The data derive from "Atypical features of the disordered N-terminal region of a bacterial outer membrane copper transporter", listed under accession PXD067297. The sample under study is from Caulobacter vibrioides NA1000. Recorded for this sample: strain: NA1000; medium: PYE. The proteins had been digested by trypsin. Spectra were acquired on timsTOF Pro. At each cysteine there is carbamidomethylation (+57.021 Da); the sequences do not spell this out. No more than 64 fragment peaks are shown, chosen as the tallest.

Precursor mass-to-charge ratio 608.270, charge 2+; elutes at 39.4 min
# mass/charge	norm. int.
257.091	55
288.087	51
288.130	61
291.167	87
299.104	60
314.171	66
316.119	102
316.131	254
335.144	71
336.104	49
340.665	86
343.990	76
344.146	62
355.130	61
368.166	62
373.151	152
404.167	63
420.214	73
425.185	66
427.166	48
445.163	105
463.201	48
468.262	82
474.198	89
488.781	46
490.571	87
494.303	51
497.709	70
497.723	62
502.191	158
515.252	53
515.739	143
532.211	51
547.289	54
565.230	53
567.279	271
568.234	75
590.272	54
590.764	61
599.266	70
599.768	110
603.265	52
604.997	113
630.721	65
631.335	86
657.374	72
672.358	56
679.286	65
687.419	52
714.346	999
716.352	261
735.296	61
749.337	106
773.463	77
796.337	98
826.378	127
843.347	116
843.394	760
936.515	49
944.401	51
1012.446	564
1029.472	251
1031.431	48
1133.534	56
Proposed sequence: GEWEFFEGSK 0.99
Chemical formula: C57H74N12O18 | Calculated monoisotopic mass: 1214.5244 Da | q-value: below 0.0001 | From protein: ABC transporter, periplasmic component (CCNA_02275, A0A0H3C9E9) | Organism: Caulobacter vibrioides
What each peak is:
  291.17 y3
  316.13 internal EW
  373.15 b3
  420.21 y4
  463.20 internal WEF
  474.20 a4
  502.19 b4
  567.28 y5
  599.27 precursor-H2O++
  714.35 y6
  796.34 b6
  843.39 y7
  1012.45 y8-NH3
  1029.47 y8